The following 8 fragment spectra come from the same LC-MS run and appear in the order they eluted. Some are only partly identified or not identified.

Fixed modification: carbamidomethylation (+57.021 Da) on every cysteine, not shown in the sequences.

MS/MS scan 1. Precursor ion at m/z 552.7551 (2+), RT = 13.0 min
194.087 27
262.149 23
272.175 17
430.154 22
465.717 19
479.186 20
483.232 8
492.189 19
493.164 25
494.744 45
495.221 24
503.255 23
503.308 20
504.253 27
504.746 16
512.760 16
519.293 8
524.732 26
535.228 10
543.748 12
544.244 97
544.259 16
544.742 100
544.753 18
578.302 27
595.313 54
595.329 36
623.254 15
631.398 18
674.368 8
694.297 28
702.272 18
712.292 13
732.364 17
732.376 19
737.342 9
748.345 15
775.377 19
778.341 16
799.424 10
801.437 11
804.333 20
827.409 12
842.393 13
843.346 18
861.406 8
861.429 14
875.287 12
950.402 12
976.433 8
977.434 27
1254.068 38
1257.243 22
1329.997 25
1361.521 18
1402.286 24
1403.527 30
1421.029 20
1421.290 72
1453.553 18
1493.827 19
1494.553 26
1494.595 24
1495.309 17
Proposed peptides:
1. QDEHGYISR (probable)
Peaks accounted for:
y_2	262.149
y_5	595.313
y_6	732.376
y_7	861.429
y_8	976.433
b_7	843.346
y_5-NH3	578.302
b_4-H2O	492.189
b_4-NH3	493.164
prec-H2O²⁺	543.748
prec-NH3²⁺	544.244
prec-NH3²⁺ M+1	544.742

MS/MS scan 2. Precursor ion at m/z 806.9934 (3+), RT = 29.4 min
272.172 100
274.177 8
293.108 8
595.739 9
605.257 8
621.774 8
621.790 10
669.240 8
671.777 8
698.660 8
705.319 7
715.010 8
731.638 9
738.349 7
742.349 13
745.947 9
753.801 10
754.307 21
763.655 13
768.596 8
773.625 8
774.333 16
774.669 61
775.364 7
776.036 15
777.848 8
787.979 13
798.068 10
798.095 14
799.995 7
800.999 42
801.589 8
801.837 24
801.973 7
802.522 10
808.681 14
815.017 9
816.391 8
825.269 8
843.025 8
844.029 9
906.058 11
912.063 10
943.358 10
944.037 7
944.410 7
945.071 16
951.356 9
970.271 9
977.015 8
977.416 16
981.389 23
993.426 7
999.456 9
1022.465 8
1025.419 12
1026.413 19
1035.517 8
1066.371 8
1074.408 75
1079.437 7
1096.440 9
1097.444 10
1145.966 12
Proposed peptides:
1. MPTQSEEEKLS(+79.97)PS(+79.97)PTTEDPR (uncertain)
2. MPTQSEEEKLS(+79.97)PSPT(+79.97)TEDPR (outside chance)
3. MPTQSEEEKLS(+79.97)PSPTT(+79.97)EDPR (outside chance)
The doubt is over which residue is modified.
Peaks accounted for (best match):
y_2	272.172
y_9	1079.437
y_16²⁺	981.389
b_18²⁺	1074.408
b_11-H3PO4²⁺	621.790
b_13-H3PO4²⁺	753.801
b_16-H2O²⁺	943.358
b_18-H3PO4²⁺	1025.419
prec-H3PO4³⁺	774.333
prec-H2O³⁺	800.999

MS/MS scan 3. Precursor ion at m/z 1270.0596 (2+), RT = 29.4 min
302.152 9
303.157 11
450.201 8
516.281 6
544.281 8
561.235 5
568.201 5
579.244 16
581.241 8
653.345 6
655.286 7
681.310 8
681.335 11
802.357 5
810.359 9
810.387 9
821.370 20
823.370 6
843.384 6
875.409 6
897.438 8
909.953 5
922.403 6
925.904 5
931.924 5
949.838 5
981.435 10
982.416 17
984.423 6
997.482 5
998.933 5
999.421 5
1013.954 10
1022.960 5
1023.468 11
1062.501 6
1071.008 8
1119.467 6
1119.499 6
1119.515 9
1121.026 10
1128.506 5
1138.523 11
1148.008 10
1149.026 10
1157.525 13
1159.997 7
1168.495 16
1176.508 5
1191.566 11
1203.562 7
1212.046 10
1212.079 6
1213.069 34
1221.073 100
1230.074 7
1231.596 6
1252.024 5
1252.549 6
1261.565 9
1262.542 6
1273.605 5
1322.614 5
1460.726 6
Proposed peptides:
1. GMIIEHEGDRPSS(+79.97)KTEIEMDGK (uncertain)
2. GMIIEHEGDRPS(+79.97)SKTEIEMDGK (uncertain)
The doubt is over which residue is modified.
Peaks accounted for (best match):
y_4	450.201
y_5	579.244
y_7	821.370
y_8	922.403
y_19²⁺	1119.499
b_3	302.152
b_5	544.281
b_6	681.335
b_7	810.387
b_9	982.416
b_10	1138.523
b_12	1322.614
b_20²⁺	1168.495
y_5-H2O	561.235
y_10-H3PO4	1119.515
y_18-H3PO4²⁺	1013.954
b_16-H3PO4²⁺	875.409
b_20-NH3²⁺	1159.997
b_21-H3PO4²⁺	1148.008
a_5	516.281
a_6	653.345
prec-H3PO4²⁺	1221.073
prec-NH3²⁺	1261.565

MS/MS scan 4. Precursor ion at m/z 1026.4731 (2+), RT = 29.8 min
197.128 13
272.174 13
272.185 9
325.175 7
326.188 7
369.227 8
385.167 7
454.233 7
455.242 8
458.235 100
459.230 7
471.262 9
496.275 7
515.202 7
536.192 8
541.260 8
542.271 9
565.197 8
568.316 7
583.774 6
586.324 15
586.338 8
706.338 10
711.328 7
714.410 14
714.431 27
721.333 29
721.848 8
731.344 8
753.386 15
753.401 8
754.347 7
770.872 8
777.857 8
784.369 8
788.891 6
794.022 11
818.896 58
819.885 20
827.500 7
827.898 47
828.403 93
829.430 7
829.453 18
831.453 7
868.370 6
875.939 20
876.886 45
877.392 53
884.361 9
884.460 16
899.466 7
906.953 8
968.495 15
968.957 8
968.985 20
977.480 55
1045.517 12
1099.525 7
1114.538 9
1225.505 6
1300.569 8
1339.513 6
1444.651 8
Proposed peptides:
1. WLPVQESS(+79.97)TDDKKPGER (favoured)
2. WLPVQES(+79.97)STDDKKPGER (outside chance)
The doubt is over which residue is modified.
Peaks accounted for (best match):
y_4	458.235
y_5	586.324
y_7	829.453
y_9	1045.517
y_15²⁺	876.886
b_6	753.386
y_5-H2O	568.316
y_10-H3PO4	1114.538
y_15-H3PO4²⁺	827.898
y_15-NH3²⁺	868.370
a_2	272.174
a_3	369.227
prec-H3PO4²⁺	977.480
int(PVQES)	541.260
y_15-H3PO4²⁺ M+1	828.403
y_15²⁺ M+1	877.392

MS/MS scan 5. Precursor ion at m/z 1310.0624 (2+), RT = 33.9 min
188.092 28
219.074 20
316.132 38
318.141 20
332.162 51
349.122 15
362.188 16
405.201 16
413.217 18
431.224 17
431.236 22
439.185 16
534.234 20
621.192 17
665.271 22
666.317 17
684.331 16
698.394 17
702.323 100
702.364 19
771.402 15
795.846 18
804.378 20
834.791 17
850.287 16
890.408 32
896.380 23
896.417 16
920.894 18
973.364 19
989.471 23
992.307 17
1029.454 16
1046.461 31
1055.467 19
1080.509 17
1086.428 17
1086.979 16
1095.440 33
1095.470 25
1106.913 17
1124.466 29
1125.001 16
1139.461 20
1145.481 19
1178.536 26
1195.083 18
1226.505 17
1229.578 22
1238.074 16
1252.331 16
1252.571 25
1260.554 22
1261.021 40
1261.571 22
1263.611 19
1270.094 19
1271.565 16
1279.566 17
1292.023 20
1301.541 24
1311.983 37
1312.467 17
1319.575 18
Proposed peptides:
1. AM(+15.99)IVPSS(+79.97)PSKT(+79.97)PEEVSTPAEEEK (uncertain)
2. AM(+15.99)IVPSSPS(+79.97)KT(+79.97)PEEVSTPAEEEK (outside chance)
3. AM(+15.99)IVPS(+79.97)SPSKT(+79.97)PEEVSTPAEEEK (outside chance)
The doubt is over which residue is modified.
Peaks accounted for (best match):
y_3	405.201
y_4	534.234
y_6	702.323
y_8	890.408
y_9	989.471
b_3	332.162
b_4	431.236
y_19-NH3²⁺	1086.428
b_4-H2O	413.217
b_7-H3PO4	684.331
prec-NH3²⁺	1301.541

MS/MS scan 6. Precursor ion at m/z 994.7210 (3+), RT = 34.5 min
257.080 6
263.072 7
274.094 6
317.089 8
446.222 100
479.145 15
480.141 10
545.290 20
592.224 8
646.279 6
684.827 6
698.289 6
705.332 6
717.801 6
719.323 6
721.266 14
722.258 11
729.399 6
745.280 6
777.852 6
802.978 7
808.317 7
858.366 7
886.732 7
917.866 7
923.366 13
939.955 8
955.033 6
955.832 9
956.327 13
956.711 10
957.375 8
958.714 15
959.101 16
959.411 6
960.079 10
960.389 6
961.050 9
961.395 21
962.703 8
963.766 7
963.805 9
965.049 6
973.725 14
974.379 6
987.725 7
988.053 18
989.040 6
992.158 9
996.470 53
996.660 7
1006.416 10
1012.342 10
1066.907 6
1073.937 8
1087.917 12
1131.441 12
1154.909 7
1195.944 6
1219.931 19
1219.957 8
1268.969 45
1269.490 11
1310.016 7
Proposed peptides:
1. DTM(+15.99)DLESS(+79.97)SSEEEKEDDDDALVPDSK (outside chance)
2. DTM(+15.99)DLESSS(+79.97)SEEEKEDDDDALVPDSK (outside chance)
3. DTM(+15.99)DLESSSS(+79.97)EEEKEDDDDALVPDSK (outside chance)
4. DTM(+15.99)DLES(+79.97)SSSEEEKEDDDDALVPDSK (outside chance)
The doubt is over which residue is modified.
Peaks accounted for (best match):
y_4	446.222
y_5	545.290
y_19²⁺	1087.917
y_20²⁺	1131.441
y_21²⁺	1195.944
y_23²⁺	1310.016
b_4	479.145
b_5	592.224
b_6	721.266
b_17²⁺	1012.342
b_22²⁺	1268.969
b_22-H3PO4²⁺	1219.957
prec-NH3³⁺	989.040

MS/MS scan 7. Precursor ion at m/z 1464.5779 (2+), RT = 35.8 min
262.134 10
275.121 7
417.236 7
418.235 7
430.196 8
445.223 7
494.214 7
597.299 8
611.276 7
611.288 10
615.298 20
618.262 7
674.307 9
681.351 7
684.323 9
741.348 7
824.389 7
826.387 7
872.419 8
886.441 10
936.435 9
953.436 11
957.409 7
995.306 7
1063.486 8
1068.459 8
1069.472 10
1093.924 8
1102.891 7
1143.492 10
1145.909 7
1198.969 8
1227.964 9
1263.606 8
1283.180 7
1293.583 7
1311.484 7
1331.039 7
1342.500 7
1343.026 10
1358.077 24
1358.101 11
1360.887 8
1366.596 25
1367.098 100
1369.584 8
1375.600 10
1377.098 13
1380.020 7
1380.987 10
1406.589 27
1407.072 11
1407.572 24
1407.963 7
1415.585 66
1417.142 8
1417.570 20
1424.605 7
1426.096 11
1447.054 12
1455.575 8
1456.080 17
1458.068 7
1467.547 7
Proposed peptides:
1. IGHHS(+79.97)TS(+79.97)DDSSAYRSVDEVNYWDK (outside chance)
2. IGHHSTSDDSS(+79.97)AYRS(+79.97)VDEVNYWDK (outside chance)
3. IGHHSTS(+79.97)DDSSAYRS(+79.97)VDEVNYWDK (outside chance)
4. IGHHST(+79.97)S(+79.97)DDSSAYRSVDEVNYWDK (outside chance)
The doubt is over which residue is modified.
Peaks accounted for (best match):
y_4	611.288
y_6	824.389
y_7	953.436
y_8	1068.459
b_4	445.223
b_8	995.306
b_6-H3PO4	615.298
b_19-NH3²⁺	1093.924
a_4	417.236
prec-H3PO4²⁺	1415.585
prec-H2O²⁺	1455.575
prec-NH3²⁺	1456.080

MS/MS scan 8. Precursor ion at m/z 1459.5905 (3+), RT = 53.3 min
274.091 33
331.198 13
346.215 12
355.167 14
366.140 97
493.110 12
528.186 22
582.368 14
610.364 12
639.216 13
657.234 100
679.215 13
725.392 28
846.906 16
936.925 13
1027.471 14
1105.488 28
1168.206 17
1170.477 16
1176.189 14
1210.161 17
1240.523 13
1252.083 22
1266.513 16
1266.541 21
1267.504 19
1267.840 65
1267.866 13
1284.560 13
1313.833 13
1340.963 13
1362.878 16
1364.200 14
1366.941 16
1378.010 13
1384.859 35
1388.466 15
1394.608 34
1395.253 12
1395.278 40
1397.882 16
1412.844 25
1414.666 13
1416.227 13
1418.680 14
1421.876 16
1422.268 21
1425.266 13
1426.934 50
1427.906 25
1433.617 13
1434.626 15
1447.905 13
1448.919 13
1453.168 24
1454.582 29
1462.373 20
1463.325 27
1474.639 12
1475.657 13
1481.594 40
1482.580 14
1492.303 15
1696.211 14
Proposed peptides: no reliable match

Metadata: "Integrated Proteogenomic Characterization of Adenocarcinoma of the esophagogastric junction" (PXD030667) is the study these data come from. Derived from Homo sapiens. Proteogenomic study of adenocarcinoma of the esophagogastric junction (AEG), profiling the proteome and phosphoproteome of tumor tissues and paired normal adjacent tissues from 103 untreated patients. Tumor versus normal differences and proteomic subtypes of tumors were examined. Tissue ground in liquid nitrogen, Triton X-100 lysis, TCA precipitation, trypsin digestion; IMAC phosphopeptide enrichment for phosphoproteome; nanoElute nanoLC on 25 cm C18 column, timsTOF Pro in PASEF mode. The enzyme used for digestion was trypsin.